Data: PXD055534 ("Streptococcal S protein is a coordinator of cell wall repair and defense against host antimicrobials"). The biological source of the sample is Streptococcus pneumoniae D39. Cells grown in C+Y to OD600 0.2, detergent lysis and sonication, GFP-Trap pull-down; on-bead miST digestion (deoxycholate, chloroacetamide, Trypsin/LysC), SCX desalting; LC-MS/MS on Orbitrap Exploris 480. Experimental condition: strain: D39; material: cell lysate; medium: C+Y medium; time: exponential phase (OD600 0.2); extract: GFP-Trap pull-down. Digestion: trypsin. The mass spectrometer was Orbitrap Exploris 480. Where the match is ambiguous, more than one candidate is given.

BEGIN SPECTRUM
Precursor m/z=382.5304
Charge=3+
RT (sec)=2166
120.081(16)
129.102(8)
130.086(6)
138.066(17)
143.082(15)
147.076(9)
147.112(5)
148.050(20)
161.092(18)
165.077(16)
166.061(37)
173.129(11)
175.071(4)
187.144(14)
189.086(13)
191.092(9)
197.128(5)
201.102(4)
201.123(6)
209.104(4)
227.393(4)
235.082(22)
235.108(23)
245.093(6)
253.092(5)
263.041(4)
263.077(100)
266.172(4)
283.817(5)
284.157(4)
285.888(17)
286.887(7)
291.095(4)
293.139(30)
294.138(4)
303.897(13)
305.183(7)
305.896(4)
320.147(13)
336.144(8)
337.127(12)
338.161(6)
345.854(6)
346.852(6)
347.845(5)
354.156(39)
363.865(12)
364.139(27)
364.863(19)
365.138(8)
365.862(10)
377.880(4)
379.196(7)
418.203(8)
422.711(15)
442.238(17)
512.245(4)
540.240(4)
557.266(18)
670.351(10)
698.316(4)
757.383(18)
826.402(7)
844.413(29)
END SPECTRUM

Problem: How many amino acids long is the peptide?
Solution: Length: 11 residues.

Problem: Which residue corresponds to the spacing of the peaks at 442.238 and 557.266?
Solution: Observed 115.028, residue mass 115.027, matched to aspartate (D).

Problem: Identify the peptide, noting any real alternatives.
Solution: STISSIDHGTK 0.99

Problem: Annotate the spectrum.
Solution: {"147.112": "y1 +K", "305.183": "y3 +GT", "442.238": "y4 +H", "557.266": "y5 +D", "670.351": "y6 +I", "757.383": "y7 +S", "379.196": "y7²⁺", "844.413": "y8 +S", "422.711": "y8²⁺", "189.086": "b2 +ST", "129.102": "y1-H2O", "130.086": "y1-NH3", "540.240": "y5-NH3", "826.402": "y8-H2O", "284.157": "b3-H2O", "161.092": "a2"}

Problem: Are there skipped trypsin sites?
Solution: Zero missed sites.

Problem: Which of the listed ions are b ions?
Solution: b2.

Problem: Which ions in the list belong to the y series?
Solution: y1, y3, y4, y5, y6, y7 and y8.

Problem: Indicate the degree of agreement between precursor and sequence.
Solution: The m/z calculates to 382.5314, so the error is -2.7 ppm.